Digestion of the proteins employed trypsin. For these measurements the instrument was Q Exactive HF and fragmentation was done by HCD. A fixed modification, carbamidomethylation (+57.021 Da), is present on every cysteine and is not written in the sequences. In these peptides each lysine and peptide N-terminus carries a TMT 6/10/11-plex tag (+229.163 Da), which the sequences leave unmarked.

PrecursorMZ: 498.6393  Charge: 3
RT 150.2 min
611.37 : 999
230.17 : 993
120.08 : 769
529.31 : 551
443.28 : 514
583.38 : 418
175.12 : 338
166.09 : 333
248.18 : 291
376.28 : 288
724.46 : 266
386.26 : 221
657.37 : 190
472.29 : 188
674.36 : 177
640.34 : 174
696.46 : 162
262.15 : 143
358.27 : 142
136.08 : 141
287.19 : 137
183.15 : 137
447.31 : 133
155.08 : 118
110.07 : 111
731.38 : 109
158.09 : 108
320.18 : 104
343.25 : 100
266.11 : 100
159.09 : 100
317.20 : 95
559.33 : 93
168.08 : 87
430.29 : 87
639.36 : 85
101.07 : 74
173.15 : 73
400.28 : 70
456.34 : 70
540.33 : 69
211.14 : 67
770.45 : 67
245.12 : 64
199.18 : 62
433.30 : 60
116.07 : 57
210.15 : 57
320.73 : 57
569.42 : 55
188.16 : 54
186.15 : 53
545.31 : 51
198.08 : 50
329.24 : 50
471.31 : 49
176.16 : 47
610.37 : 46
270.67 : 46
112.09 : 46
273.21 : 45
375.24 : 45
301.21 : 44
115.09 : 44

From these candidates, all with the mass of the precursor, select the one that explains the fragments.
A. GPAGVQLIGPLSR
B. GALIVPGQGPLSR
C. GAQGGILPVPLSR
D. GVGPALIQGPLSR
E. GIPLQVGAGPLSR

Answer: D (GVGPALIQGPLSR). In terms of matched b and y ions, the counts are 7 for A, 8 for B, 5 for C, 13 for D and 8 for E.

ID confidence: secure
Annotated peaks: y1 at 175.12, y2 at 262.15, y3 at 375.24, y4 at 472.29, y5 at 529.31, y6 at 657.37, y7 at 770.45, b1 at 287.19, b2 at 386.26, b3 at 443.28, b4 at 540.33, b5 at 611.37, b6 at 724.46, y1-NH3 at 158.09, y2-NH3 at 245.12, y6-H2O at 639.36, y6-NH3 at 640.34, y6-H2O++ at 320.18, a2 at 358.27, a5 at 583.38, a6 at 696.46, int. GP at 155.08, int. PL-CO at 183.15, int. PL at 211.14, imm Q at 101.07, imm R-NH3 at 112.09, tag ion at 230.17